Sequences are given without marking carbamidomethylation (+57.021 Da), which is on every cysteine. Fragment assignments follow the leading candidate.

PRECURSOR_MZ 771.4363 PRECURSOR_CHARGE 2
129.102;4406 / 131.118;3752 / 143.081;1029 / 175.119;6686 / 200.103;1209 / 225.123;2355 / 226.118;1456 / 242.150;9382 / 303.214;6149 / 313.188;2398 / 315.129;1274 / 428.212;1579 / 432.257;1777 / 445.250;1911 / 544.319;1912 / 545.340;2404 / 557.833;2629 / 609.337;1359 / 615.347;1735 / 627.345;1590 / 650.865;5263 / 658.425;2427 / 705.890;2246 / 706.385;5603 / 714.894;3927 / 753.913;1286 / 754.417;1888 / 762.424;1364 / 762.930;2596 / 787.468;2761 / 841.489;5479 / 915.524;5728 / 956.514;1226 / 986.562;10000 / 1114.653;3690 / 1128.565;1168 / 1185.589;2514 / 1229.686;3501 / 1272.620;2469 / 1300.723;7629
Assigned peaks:
y1: 175.119
y2: 303.214
y3: 432.257
y4: 545.340
y5: 658.425
y6: 787.468
y7: 915.524
y8: 986.562
y9: 1114.653
y9 2+: 557.833
y10: 1229.686
y10 2+: 615.347
y11: 1300.723
y11 2+: 650.865
y12 2+: 714.894
b2: 242.150
b3: 313.188
b4: 428.212
b6: 627.345
y12-H2O 2+: 705.890
y12-NH3 2+: 706.385
b2-NH3: 225.123
b6-H2O: 609.337
prec-H2O 2+: 762.424
prec-NH3 2+: 762.930
QA internal: 200.103
QAD internal: 315.129
ID: IQADKAQEILEKR, 0.99
Precursor mass error: +0.5 ppm
Bonds covered: 12 of 12
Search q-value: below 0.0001
Protein: Uncharacterized protein (FRAAL6767, Q0RAZ8)
Location: 140-152
Order not shown by the fragments: none
Probable co-eluting peptide: AAQSGGDDPTVVAAAGR, 2+, precursor 771.88. Ions: b2 143.081, y5 445.250, y6 544.319, y9 841.489, y10 956.514, y12 1128.565, y13 1185.589, y14 1272.620

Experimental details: Organism: Frankia alni ACN14a. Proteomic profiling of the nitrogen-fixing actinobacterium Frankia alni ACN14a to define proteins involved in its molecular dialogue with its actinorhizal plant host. Experimental condition: strain: ACN14a. Proteins were subjected to digestion with trypsin. Instrument = Q Exactive.